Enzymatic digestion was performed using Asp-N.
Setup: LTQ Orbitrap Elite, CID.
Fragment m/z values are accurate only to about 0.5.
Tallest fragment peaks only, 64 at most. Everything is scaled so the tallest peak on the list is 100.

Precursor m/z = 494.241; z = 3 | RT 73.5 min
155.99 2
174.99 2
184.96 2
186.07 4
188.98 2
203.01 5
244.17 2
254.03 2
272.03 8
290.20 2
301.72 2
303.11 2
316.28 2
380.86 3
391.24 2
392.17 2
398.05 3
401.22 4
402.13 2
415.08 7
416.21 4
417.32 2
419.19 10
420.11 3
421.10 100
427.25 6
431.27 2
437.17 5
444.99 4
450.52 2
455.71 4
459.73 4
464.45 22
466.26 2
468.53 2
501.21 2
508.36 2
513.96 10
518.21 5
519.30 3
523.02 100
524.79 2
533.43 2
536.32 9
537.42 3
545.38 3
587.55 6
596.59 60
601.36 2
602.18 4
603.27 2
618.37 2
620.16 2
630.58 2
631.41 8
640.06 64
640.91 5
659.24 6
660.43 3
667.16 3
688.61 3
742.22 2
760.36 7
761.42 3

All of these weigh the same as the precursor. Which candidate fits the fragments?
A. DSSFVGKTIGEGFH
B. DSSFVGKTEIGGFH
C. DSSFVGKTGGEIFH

C, sequence DSSFVGKTGGEIFH.

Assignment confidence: 0.99
Peaks accounted for:
155.99  y1
545.38  y4
602.18  y5
659.24  y6
760.36  y7
380.86  y7^2
523.02  y10^2
596.59  y11^2
640.06  y12^2
203.01  b2
437.17  b4
536.32  b5
464.45  y9-18^2
513.96  y10-18^2
272.03  b3-18
419.19  b4-18
518.21  b5-18
420.11  b4-18+i
537.42  b5+i
603.27  y5+i
660.43  y6+i
761.42  y7+i